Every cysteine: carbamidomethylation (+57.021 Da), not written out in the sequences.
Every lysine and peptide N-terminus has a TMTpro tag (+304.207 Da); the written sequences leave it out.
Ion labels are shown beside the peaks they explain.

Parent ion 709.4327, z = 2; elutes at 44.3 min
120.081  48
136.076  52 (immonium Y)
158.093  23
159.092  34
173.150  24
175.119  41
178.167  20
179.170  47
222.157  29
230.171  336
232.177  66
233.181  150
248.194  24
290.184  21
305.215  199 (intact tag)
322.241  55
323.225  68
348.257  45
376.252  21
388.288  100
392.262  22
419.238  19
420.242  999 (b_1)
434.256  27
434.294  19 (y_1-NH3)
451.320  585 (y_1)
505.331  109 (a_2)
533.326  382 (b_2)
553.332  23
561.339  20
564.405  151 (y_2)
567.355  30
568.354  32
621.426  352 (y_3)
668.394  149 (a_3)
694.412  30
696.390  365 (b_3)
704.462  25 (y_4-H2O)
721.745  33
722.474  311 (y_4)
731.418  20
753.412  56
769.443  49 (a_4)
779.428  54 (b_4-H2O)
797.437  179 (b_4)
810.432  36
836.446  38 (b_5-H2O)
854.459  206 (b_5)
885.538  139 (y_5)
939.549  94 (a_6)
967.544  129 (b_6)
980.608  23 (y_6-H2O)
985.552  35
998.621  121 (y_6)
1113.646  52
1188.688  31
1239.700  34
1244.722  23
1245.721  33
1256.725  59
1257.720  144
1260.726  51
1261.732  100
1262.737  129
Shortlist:
- DLYTGLK (prob. 99%)
Mods: only the fixed ones
Calculated mass: 1416.8474 Da
Precursor mass error: +2.5 ppm
Intensity explained: 68%
Cleavages seen: 6 of 6
From protein: Dual serine/threonine and tyrosine protein kinase (Dstyk, Q6XUX2)
Location: 738-744
Species: Rattus norvegicus
Stretches of unproven order: none

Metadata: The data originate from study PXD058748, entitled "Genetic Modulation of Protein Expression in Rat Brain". Sample from Rattus norvegicus. Experimental condition: material: whole brain. The proteins were cleaved with trypsin. The mass spectrometer used was Orbitrap Fusion, with HCD as the fragmentation method.